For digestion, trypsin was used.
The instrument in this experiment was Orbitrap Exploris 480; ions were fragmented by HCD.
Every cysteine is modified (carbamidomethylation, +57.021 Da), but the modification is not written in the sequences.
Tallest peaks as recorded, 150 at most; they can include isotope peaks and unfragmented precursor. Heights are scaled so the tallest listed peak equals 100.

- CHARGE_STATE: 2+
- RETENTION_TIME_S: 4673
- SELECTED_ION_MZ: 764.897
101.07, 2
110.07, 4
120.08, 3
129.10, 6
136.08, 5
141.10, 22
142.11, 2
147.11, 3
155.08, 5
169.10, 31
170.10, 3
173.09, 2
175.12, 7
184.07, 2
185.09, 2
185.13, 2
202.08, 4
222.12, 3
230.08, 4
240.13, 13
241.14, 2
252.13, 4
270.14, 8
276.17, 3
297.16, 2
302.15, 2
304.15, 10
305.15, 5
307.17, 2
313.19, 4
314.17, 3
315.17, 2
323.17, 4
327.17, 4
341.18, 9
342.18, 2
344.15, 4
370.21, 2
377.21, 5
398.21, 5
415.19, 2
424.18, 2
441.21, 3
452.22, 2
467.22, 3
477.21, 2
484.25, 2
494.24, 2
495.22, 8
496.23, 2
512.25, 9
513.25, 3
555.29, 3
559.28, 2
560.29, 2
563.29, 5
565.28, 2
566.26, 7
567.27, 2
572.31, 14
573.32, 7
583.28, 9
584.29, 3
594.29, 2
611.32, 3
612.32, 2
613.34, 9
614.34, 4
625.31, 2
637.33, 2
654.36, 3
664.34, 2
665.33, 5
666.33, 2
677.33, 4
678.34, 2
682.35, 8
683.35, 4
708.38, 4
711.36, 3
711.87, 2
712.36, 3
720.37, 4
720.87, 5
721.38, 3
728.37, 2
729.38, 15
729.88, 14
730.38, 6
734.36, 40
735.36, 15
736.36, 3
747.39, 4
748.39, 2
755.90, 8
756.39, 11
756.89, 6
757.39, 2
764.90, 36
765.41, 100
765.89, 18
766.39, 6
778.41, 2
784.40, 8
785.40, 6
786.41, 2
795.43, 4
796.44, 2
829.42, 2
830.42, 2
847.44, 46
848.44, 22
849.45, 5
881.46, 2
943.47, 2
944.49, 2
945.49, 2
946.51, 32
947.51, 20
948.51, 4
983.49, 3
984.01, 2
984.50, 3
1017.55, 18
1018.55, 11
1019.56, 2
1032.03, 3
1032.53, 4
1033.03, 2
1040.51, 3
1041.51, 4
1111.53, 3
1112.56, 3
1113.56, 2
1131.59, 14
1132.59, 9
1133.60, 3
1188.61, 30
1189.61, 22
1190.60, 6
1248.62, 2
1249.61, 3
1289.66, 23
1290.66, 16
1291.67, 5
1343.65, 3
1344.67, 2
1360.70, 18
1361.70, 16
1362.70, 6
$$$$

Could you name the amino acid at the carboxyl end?
Arginine, i.e. R.

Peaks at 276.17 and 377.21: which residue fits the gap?
Gap 101.04: threonine (T), residue mass 101.05.

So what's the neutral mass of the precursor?
Mass (neutral) 1527.779 Da, computed as (m/z − 1.00728) × 2.

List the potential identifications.
APATGNAVLGNWTTR (99%)

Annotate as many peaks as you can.
y7 (847.44) | y6 (734.36) | p^2 (764.90) | y8 (946.51) | b2 (169.10) | y11 (1188.61) | y12 (1289.66) | y7 13C (848.44) | a2 (141.10) | y11 13C (1189.61) | y8 13C (947.51) | y13 (1360.70) | y9 (1017.55) | y12 13C (1290.66) | y13 13C (1361.70) | y6 13C (735.36) | y14^2 (729.38) | y14^2 13C (729.88) | y10 (1131.59) | b3 (240.13) | y9 13C (1018.55) | p-NH3^2 (756.39) | b4 (341.18) | b7 (583.28) | b6 (512.25) | y10 13C (1132.59) | b6-NH3 (495.22) | int(PAT) (270.14) | p-H2O^2 (755.90) | b8 (682.35) | b7-NH3 (566.26) | y1 (175.12) | y13 13C2 (1362.70) | p-NH3^2 13C (756.89) | y14^2 13C2 (730.38) | y12 13C2 (1291.67) | b5 (398.21) | int(AT-H2O) (155.08) | y3 (377.21) | b8-NH3 (665.33) | y14-NH3^2 (720.87) | y4 (563.29) | y7 13C2 (849.45) | y5 (677.33) | int(ATGN) (344.15) | b4-H2O (323.17) | int(PATG) (327.17) | int(PAT-H2O) (252.13) | y8 13C2 (948.51) | a4 (313.19) | y14-H2O^2 (720.37) | b9 (795.43) | b8 13C (683.35) | b7 13C (584.29) | y2 (276.17) | a7 (555.29) | y14-NH3^2 13C (721.38) | b3-H2O (222.12) | b6 13C (513.25) | y6 13C2 (736.36) | a8 (654.36) | int(PATGN) (441.21) | y10 13C2 (1133.60) | b2 13C (170.10) | b4 13C (342.18) | y9 13C2 (1019.56) | p-NH3^2 13C2 (757.39) | b9 13C (796.44) | y5 13C (678.34) | y7-NH3 (830.42) | b8-H2O (664.34) | a6 (484.25) | b8-NH3 13C (666.33) | a5 (370.21) | b3 13C (241.14) | a2 13C (142.11) | int(AT) (173.09) | b6-H2O (494.24) | b9-NH3 (778.41)

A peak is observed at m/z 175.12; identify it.
m/z 175.12 represents y1, namely the last residue (R), charge 1+.

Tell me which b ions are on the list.
b2, b3, b4, b5, b6, b7, b8 and b9.

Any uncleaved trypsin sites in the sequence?
None.

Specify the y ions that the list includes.
y1, y2, y3, y4, y5, y6, y7, y8, y9, y10, y11, y12, y13 and y14.